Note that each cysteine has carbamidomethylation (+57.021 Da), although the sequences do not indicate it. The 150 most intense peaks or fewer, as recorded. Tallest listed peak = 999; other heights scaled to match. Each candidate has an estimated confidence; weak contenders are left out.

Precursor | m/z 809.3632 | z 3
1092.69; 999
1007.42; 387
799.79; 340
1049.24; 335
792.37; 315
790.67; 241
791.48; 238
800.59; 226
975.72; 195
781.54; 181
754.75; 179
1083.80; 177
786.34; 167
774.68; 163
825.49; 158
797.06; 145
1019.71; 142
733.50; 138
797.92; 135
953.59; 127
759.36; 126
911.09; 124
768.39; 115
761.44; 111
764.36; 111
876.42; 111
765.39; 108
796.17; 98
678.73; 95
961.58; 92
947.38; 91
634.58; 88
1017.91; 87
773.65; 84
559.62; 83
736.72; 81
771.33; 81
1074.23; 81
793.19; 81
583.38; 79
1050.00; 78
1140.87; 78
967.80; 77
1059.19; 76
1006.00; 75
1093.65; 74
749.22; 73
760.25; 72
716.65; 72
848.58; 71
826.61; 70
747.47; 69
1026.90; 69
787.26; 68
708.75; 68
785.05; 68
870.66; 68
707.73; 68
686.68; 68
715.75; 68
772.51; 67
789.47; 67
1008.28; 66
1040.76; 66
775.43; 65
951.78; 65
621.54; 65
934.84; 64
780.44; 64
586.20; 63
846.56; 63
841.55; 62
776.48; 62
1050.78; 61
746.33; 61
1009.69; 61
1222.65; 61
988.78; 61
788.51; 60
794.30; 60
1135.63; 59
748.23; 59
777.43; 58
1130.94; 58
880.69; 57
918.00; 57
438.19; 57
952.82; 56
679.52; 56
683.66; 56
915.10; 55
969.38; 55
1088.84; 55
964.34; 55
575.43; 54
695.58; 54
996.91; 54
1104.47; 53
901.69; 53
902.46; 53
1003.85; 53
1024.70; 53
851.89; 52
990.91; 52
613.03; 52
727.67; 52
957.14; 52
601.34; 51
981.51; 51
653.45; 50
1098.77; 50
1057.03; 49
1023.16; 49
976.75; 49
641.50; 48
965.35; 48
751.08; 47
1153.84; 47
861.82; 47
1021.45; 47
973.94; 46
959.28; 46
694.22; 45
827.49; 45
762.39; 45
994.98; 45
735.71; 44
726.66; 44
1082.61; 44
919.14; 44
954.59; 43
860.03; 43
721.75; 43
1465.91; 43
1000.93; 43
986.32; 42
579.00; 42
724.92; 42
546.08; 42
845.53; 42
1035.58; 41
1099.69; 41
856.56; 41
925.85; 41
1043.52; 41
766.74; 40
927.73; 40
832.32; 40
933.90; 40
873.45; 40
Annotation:
| m/z | ion |
|---|---|
| 438.19 | y3 |
| 761.44 | y5 |
| 876.42 | y6 |
| 1007.42 | y7 |
| 733.50 | y11²⁺ |
| 911.09 | y14²⁺ |
| 975.72 | y15²⁺ |
| 1049.24 | y16²⁺ |
| 1092.69 | y17²⁺ |
| 961.58 | b8 |
| 762.39 | y5+i |
| 1008.28 | y7+i |
Sequences that fit:
- NKSFEELLNESQMDWHQYK (secure, 99%)
Mods: none; Monoisotopic mass: 2425.1009 Da; Share of listed intensity explained: 20%; Bond coverage: 9 of 18; Observed mass: 2425.068 Da

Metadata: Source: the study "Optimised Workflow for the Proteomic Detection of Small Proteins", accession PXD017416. Sample organism: Bacillus subtilis subsp. subtilis str. 168. Recorded for this sample: strain: 168 trp+; material: cells (intracellular proteins); extract: Arg-C digest; method: LTQ Orbitrap Elite, CID. Tandem mass spectra were obtained by CID. Low-resolution MS/MS; allow 0.5 m/z on fragment masses.